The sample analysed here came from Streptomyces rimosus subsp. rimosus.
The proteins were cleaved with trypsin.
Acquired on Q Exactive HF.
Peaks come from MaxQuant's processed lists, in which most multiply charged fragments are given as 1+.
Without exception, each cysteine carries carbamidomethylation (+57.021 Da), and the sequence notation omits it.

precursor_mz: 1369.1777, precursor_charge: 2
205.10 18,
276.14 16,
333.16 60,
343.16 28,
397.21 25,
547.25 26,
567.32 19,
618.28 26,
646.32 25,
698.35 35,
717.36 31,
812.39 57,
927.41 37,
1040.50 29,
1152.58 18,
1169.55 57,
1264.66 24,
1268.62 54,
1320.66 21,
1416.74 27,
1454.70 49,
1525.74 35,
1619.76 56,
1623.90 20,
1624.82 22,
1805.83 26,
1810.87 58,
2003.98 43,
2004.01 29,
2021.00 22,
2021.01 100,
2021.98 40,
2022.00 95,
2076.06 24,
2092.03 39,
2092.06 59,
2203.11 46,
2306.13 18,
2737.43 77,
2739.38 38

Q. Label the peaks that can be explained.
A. 205.10 [b2], 276.14 [internal-FQ], 333.16 [b3], 343.16 [internal-QVD], 397.21 [internal-PIGE], 547.25 [b5], 567.32 [internal-PIGEVA], 646.32 [b6], 698.35 [y6], 717.36 [b7], 812.39 [y7], 927.41 [y8], 1040.50 [y9], 1169.55 [y10], 1268.62 [y11], 1454.70 [y12], 1525.74 [y13], 1810.87 [y16], 2003.98 [y18-NH3], 2021.00 [y18], 2022.00 [b19-H2O], 2092.03 [y19], 2306.13 [y21]

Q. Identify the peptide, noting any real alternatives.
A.
  GFQVDVAPIGEVAWVEIDNHDDLAK (confidence 99%)